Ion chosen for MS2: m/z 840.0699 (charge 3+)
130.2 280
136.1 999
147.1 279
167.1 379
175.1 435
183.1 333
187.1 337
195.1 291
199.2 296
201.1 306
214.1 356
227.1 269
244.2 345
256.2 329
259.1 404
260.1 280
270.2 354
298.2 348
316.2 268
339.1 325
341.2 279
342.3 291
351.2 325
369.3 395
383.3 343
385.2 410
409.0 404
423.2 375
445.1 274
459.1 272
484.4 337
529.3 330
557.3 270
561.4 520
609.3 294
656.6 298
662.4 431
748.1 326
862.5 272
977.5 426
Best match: unknown
Measured neutral mass: 2517.188 Da

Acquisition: Sample species: Mus musculus. Instrument = Orbitrap Fusion Lumos. Expect fragment mass errors of up to 0.5 m/z.